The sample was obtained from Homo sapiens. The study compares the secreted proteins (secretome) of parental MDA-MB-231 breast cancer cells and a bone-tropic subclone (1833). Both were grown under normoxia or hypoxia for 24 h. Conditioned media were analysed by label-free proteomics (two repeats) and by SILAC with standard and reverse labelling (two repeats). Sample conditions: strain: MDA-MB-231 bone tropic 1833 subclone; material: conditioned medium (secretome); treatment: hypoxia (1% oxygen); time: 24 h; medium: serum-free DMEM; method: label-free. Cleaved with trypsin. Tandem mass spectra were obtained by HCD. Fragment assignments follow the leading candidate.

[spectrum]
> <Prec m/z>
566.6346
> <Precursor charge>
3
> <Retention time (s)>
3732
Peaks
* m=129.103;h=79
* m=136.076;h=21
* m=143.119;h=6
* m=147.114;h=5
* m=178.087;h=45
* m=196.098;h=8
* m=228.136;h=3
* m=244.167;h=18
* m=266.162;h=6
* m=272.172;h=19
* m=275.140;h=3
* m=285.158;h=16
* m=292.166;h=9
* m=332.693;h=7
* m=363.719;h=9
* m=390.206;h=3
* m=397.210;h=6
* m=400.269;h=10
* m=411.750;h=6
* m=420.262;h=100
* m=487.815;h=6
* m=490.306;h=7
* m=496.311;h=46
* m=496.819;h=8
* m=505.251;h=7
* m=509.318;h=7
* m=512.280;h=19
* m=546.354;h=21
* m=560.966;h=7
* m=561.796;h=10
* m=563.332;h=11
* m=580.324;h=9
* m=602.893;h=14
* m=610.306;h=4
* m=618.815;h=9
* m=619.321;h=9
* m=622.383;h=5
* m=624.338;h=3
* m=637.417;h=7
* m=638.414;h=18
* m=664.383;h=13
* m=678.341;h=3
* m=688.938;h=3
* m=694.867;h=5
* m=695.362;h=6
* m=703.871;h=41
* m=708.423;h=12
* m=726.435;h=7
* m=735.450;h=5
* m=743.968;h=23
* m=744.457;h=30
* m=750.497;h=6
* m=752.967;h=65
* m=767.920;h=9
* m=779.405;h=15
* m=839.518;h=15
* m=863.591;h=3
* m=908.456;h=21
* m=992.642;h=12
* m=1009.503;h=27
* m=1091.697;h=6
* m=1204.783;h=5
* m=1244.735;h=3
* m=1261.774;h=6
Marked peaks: 272.172 y2; 400.269 y3; 563.332 y4; 664.383 y5; 332.693 y5++; 779.405 y6; 390.206 y6++; 908.456 y7; 1009.503 y8; 505.251 y8++; 561.796 y9++; 618.815 y10++; 703.871 y12++; 767.920 y13++; 512.280 y13+++; 292.166 b2; 610.306 y10-NH3++; 694.867 y12-H2O++; 695.362 y12-NH3++; 275.140 b2-NH3; 560.966 precursor-NH3+++; 285.158 int GLN; 136.076 imm Y; 619.321 y10++ 13C
Putative IDs:
1. YKGLNLTEDTYKPR (confidence 0.99)
Monoisotopic mass: 1696.8784 Da; Mass error: +2.1 ppm; Explained intensity: 32%; Bond coverage: 11 of 13; Source protein: Galectin-3-binding protein (LGALS3BP, Q08380); Organism: Homo sapiens